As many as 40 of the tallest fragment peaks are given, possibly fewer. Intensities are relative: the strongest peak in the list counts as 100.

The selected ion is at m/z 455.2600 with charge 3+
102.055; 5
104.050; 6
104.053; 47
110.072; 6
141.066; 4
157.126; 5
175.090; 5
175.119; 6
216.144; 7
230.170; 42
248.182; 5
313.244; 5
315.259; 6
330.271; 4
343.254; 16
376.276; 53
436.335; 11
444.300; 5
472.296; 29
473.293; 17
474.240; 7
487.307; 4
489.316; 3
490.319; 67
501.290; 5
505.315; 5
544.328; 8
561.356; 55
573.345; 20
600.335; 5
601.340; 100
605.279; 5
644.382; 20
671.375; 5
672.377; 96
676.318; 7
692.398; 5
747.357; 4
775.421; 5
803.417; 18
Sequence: (+229.16)-LEEAMANK(+229.16) (confidence 0.99)
Modified residues: a TMT 6/10/11-plex tag on the N-terminus and a TMT 6/10/11-plex tag on K8
Theoretical neutral mass: 1362.7583 Da
Matched intensity: 84%
Protein match: Glutathione S-transferase omega-1 (Gsto1, Q9Z339)
Location: 153-160
Organism: Rattus norvegicus
Observed mass: 1362.758 Da
Residues whose order the peaks leave open: none
Fragment annotation: 601.34 b3; 672.38 b4; 490.32 y2; 561.36 y3; 376.28 y1; 104.05 imm M; 230.17 tag ion; 472.30 b2; 644.38 a4; 573.35 a3; 803.42 b5; 473.29 y2-NH3; 343.25 b1; 544.33 y3-NH3; 315.26 a1; 692.40 y4; 102.06 imm E; 444.30 a2; 775.42 a5

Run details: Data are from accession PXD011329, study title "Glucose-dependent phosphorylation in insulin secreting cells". Sample origin: Rattus norvegicus. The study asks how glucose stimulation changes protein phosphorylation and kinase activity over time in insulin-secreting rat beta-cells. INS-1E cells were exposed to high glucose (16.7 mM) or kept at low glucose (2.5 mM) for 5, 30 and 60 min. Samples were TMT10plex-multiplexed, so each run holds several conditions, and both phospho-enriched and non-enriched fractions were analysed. The sample: strain: INS-1E; material: cell lysate; medium: Krebs-Ringer bicarbonate HEPES buffer; multiplexed conditions: high glucose 16.7 mM and low glucose 2.5 mM at 5, 30 and 60 min. Proteins were digested with trypsin. Instrument | LTQ Orbitrap Elite.